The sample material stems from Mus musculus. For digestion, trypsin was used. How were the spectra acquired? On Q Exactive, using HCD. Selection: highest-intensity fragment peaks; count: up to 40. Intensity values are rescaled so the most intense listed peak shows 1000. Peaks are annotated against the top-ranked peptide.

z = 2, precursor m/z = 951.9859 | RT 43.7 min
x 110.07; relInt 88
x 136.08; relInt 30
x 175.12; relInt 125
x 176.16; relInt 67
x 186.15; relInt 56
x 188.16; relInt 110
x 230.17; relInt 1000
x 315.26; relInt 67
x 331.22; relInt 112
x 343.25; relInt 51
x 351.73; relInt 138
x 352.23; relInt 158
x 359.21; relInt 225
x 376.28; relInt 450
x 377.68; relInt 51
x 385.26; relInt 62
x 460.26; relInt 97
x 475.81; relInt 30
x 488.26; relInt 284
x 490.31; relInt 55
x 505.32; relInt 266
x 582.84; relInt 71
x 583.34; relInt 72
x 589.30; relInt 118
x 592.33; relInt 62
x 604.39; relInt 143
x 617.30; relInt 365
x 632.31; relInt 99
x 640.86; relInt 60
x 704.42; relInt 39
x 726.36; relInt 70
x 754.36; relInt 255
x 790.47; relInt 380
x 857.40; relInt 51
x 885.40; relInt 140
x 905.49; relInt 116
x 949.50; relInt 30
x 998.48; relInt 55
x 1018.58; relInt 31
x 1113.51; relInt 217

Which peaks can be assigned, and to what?
376.28 [y(1) +K(+229.16)] | 505.32 [y(2) +E] | 604.39 [y(3) +V] | 790.47 [y(4) +W] | 905.49 [y(5) +D] | 1018.58 [y(6) +I] | 359.21 [b(1) +(+229.16)-E] | 488.26 [b(2) +E] | 617.30 [b(3) +E] | 754.36 [b(4) +H] | 885.40 [b(5) +M] | 998.48 [b(6) +I] | 1113.51 [b(7) +D] | 331.22 [a(1)] | 460.26 [a(2)] | 589.30 [a(3)] | 726.36 [a(4)] | 857.40 [a(5)] | 110.07 [Imm-H] | 230.17 [tag ion]

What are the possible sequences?
#1 (+229.16)-EEEHMIDWVEK(+229.16) | 99%

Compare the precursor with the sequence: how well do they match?
Computed m/z 951.9872, giving -1.4 ppm error.

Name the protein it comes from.
ATP synthase peripheral stalk subunit b, mitochondrial (Atp5pb, Q9CQQ7), residues 211 to 221.

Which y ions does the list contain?
y1, y2, y3, y4, y5 and y6.